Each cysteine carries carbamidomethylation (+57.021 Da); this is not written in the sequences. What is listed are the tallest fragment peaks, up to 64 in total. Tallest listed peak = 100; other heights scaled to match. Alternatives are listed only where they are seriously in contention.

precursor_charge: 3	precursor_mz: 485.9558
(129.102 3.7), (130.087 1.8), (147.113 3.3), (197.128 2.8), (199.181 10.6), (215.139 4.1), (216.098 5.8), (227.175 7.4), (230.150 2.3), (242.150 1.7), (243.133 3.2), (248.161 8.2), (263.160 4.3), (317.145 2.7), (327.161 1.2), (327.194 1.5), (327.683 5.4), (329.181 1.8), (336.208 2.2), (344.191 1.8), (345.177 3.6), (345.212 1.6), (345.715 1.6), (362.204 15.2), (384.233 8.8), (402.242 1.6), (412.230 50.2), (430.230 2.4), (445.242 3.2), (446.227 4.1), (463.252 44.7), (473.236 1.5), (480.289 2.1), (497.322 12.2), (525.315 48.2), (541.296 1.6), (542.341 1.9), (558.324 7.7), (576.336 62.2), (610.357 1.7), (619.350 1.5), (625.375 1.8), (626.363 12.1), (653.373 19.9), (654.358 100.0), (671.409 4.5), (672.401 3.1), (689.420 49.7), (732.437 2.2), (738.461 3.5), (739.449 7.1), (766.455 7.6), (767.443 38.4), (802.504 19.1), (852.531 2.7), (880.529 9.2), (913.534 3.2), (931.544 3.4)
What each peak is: b6 = 654.358, y5 = 576.336, b4 = 412.230, y6 = 689.420, b5 = 525.315, y4 = 463.252, b7 = 767.443, y7 = 802.504, y3 = 362.204, a5 = 497.322, a6 = 626.363, internal IL-CO = 199.181, b8 = 880.529, a4 = 384.233, y2 = 248.161, y5-H2O = 558.324, internal IL = 227.175, a7 = 739.449, internal TN = 216.098, b6++ = 327.683, y6-H2O = 671.409, b5++ = 263.160, internal LT = 215.139, y4-NH3 = 446.227, y1-H2O = 129.102, y3-NH3 = 345.177, y8 = 931.544, y1 = 147.113, y4-H2O = 445.242, internal LQ[Deamidated] = 243.133, y8-H2O = 913.534, internal LT-H2O = 197.128, internal TNT = 317.145, a8 = 852.531, internal LTNT = 430.230, y2-H2O = 230.150, y6-H2O++ = 336.208, y1-NH3 = 130.087, y3-H2O = 344.191, internal LTN = 329.181, y6++ = 345.212
Peptide call: RSPALQ[Deamidated]ILLTNTK [99%]
Molecular formula: C64H114N18O20 | Bond coverage: 9 of 12 | From protein: Mevalonate kinase (MVK, Q03426) | Organism: Homo sapiens | Order not shown by the fragments: R1-A4

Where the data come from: Organism of origin: Homo sapiens. Cleavage enzyme: trypsin. Tandem mass spectra were obtained by HCD.